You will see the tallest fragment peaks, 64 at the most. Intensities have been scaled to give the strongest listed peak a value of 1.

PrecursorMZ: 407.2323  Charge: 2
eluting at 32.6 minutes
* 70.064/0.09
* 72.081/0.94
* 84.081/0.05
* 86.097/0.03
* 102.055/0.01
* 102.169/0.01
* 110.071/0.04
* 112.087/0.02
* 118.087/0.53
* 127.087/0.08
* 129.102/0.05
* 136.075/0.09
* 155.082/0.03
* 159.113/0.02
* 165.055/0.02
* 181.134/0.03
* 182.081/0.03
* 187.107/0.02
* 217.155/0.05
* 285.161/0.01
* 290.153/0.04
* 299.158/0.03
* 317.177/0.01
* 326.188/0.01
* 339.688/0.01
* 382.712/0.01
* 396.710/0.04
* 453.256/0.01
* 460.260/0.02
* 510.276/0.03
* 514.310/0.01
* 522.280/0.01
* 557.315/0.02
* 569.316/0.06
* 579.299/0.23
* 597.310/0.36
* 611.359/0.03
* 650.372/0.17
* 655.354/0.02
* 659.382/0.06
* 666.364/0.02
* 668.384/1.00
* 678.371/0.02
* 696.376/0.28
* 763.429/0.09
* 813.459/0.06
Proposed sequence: GPARAGSVV, very strong
Modified residues: none; Molecular formula: C34H60N12O11; Precursor mass error: -0.5 ppm; Intensity explained: 83%; Protein match: Mediator of RNA polymerase II transcription subunit 25 (MED25, Q71SY5); Location: 7-15; Taxon: Homo sapiens; Neutral mass: 812.450 Da; Residues the ladder does not order: G1-P2, A3-A5
Fragment annotation:
Imm-P	70.064
Imm-V	72.081
Imm-R-NH3	112.087
y1	118.087
a2	127.087
b2	155.082
int(SV-CO)	159.113
int(SV)	187.107
y2	217.155
b7-H2O++	290.153
b7++	299.158
b8-H2O++	339.688
b5	453.256
b6	510.276
a7	569.316
b7-H2O	579.299
b7	597.310
y7	659.382
a8	668.384
b8-H2O	678.371
b8	696.376
p	813.459

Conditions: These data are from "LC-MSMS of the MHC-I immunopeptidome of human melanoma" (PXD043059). In terms of species, the sample is from Homo sapiens. Digestion protocol: none (no protease). Analysis was carried out on orbitrap.